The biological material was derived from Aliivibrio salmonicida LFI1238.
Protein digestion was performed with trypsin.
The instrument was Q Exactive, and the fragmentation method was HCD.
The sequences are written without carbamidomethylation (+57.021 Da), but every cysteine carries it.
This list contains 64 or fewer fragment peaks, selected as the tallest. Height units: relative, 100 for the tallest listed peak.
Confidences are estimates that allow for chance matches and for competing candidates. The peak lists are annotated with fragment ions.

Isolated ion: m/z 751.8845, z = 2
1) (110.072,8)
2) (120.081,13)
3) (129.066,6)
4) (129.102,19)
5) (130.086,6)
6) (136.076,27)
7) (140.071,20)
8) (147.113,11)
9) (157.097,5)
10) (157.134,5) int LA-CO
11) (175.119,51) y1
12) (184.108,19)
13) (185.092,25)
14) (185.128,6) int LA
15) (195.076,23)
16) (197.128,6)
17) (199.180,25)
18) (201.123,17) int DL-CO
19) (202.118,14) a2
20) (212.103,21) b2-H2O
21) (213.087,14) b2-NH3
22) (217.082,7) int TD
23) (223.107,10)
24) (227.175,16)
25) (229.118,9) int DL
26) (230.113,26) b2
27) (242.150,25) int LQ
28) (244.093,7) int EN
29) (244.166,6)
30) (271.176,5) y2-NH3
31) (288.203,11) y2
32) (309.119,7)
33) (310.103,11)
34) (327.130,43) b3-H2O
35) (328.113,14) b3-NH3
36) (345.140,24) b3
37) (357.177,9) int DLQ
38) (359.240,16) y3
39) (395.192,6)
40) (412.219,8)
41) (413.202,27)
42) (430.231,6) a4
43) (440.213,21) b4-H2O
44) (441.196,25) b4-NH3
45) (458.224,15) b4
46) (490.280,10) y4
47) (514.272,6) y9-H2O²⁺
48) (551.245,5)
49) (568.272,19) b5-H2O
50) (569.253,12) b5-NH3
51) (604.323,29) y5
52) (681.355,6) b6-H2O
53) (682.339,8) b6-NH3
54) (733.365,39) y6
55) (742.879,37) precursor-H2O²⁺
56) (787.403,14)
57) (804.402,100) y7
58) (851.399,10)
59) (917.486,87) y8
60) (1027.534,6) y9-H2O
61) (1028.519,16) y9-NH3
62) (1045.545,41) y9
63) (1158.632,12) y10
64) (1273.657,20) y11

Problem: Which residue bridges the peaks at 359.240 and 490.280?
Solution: A gap of 131.040 fits methionine (M), residue mass 131.040.

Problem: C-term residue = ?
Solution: The residue is arginine (R).

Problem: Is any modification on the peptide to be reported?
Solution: Nope.

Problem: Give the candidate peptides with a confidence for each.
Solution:
#1 QTDLQLAENMAIR: 99%

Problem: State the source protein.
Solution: Histidine biosynthesis bifunctional protein HisB (hisB, B6EJ90), residues 134 to 146.

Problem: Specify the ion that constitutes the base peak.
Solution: That peak, m/z 804.402, is y7: the last 7 residues (AENMAIR), charge 1+.

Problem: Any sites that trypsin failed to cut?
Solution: The peptide contains none.

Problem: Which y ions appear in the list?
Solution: y1, y2, y3, y4, y5, y6, y7, y8, y9, y10 and y11.